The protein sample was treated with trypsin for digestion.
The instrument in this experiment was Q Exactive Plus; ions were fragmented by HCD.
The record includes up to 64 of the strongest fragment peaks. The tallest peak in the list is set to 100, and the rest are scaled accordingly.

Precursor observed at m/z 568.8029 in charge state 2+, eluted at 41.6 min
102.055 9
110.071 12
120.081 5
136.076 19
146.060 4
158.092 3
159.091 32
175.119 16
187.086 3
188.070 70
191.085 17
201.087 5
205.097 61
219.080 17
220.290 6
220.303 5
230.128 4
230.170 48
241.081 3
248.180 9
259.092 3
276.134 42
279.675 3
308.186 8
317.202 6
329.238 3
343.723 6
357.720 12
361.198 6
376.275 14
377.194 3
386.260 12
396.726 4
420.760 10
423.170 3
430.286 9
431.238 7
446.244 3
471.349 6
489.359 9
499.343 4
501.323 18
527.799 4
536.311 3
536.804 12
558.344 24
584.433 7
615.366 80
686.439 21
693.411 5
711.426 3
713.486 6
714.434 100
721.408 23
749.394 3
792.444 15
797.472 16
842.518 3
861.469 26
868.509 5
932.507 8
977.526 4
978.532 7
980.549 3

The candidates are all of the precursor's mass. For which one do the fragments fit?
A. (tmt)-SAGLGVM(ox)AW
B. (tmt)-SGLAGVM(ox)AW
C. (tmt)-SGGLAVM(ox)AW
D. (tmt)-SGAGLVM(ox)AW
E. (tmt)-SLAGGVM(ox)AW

E
For the b and y ions, the match counts are 9 for A, 9 for B, 9 for C, 8 for D and 11 for E.

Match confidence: very high
Marked peaks: 714.434 b6, 615.366 b5, 205.097 y1, 230.170 tag ion, 276.134 y2, 159.091 immonium W, 861.469 b7, 558.344 b4, 686.439 a6, 501.323 b3, 191.085 internal M(ox)A-CO, 219.080 internal M(ox)A, 797.472 b7-CH4SO, 536.804 parent-CH4SO 2+, 430.286 b2, 932.507 b8, 317.202 b1, 868.509 b8-CH4SO, 423.170 y3, 187.086 y1-H2O